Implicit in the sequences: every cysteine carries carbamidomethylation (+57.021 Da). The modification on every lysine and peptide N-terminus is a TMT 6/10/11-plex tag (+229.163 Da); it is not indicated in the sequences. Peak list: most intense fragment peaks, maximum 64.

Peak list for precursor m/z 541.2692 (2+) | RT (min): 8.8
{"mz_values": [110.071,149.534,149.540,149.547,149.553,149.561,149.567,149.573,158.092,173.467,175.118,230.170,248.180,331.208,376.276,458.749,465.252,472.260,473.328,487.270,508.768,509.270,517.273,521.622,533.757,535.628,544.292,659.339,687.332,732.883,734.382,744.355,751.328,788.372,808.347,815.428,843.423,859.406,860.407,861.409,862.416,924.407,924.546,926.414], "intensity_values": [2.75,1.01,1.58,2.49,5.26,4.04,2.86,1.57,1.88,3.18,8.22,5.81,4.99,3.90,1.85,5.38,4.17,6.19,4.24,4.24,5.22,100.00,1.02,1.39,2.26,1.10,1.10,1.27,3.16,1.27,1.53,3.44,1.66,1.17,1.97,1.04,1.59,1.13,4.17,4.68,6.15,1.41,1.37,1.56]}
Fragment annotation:
m/z 158.092: y1-NH3+
m/z 175.118: y1+
m/z 230.170: tag ion
m/z 331.208: y3+
m/z 509.270: precursor-CH4SO++
m/z 517.273: y5+
m/z 687.332: b5-CH4SO+
m/z 744.355: b6-CH4SO+
m/z 751.328: b5+
m/z 808.347: b6+
m/z 843.423: b7-CH4SO+
Interpretation: GMM[Oxidation]GEGVR
Match probability: 0.45
Other possibilities: GM[Oxidation]MGEGVR - 0.40
Same sequence; the site is what is uncertain.
Protein match: Uncharacterized protein (CTHT_0011900, G0S106)
Protein positions: 103-110
Taxon: Chaetomium thermophilum

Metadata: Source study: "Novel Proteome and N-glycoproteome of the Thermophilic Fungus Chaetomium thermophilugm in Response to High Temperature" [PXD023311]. The biological source of the sample is Thermochaetoides thermophila. The sample: strain: CGMCC 3.17990; material: mycelium; medium: CCM medium; time: 3 days growth; temperature: 30, 50 and 55 °C mixed in one TMT set; fraction: 1. enzyme=trypsin. Run on Q Exactive Plus, fragmented with HCD.